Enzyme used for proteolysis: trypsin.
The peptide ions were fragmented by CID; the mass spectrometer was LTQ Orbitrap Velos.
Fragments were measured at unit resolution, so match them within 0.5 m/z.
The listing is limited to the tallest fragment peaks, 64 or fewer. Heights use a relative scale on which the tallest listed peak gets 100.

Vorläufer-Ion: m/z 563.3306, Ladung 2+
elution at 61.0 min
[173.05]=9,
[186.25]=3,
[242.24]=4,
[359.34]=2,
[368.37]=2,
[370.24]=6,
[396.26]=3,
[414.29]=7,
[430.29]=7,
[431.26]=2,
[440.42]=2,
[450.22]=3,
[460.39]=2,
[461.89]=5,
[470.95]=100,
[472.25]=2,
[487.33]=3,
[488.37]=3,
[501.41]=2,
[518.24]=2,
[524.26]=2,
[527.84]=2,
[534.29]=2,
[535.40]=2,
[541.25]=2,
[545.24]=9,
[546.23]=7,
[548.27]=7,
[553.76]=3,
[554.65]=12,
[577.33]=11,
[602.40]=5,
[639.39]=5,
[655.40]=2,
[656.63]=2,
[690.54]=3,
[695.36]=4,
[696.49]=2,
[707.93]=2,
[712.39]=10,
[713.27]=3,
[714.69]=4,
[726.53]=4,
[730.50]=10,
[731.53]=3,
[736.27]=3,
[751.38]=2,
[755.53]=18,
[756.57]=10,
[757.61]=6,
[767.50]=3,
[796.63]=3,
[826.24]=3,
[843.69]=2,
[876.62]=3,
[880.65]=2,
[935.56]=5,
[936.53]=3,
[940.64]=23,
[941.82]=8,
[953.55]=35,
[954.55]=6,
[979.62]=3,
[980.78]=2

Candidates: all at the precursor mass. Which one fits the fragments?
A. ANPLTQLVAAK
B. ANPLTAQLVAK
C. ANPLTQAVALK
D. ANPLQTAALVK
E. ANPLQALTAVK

Candidate D.

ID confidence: high
Fragment matches: 359.34 [y3 +LVK], 430.29 [y4 +A], 501.41 [y5 +A], 602.40 [y6 +T], 730.50 [y7 +Q], 940.64 [y9 +PL], 470.95 [y9++], 186.25 [b2 +AN], 396.26 [b4 +PL], 524.26 [b5 +Q], 767.50 [b8 +TAA], 979.62 [b10 +LV], 712.39 [y7-H2O], 554.65 [precursor-H2O++], 431.26 [y4 13C], 713.27 [y7-H2O 13C], 731.53 [y7 13C], 941.82 [y9 13C], 980.78 [b10 13C]